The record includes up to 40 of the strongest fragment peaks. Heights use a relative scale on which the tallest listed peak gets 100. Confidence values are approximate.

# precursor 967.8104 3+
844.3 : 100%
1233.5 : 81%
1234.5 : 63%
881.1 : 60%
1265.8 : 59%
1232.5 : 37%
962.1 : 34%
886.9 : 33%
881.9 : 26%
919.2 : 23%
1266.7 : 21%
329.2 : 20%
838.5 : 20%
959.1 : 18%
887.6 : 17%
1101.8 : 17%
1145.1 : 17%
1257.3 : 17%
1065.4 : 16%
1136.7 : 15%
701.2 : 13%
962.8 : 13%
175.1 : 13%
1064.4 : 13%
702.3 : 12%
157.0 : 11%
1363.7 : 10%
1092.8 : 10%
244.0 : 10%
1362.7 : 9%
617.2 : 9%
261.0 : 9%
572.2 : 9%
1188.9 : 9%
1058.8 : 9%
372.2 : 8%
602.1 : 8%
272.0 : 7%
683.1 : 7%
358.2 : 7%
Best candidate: AGDQPGSSSSQASPGLLSFSAPSGSRPGRR (low)
Precursor neutral mass: 2900.409 Da
Peak labels:
844.3 : 100% (y26^3+)
1233.5 : 81% (none)
1234.5 : 63% (none)
881.1 : 60% (none)
1265.8 : 59% (y26^2+)
1232.5 : 37% (none)
962.1 : 34% (p-H2O^3+)
886.9 : 33% (y27^3+)
881.9 : 26% (none)
919.2 : 23% (none)
1266.7 : 21% (none)
329.2 : 20% (none)
838.5 : 20% (none)
959.1 : 18% (none)
887.6 : 17% (none)
1101.8 : 17% (y22^2+)
1145.1 : 17% (y23^2+)
1257.3 : 17% (none)
1065.4 : 16% (none)
1136.7 : 15% (none)
701.2 : 13% (none)
962.8 : 13% (none)
175.1 : 13% (y1)
1064.4 : 13% (none)
702.3 : 12% (none)
157.0 : 11% (y1-H2O)
1363.7 : 10% (none)
1092.8 : 10% (y22-H2O^2+)
244.0 : 10% (b3)
1362.7 : 9% (none)
617.2 : 9% (none)
261.0 : 9% (none)
572.2 : 9% (none)
1188.9 : 9% (y24^2+)
1058.8 : 9% (none)
372.2 : 8% (b4)
602.1 : 8% (none)
272.0 : 7% (none)
683.1 : 7% (b8-NH3)
358.2 : 7% (none)

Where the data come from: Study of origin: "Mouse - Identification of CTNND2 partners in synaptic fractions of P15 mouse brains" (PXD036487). Organism(s): Mus musculus. Sample details: strain: Swiss; material: brain synaptic membrane fraction; time: postnatal day 15. Digestion enzyme: trypsin. Instrument and fragmentation method: Orbitrap Fusion, HCD. Fragment m/z values are accurate only to about 0.5.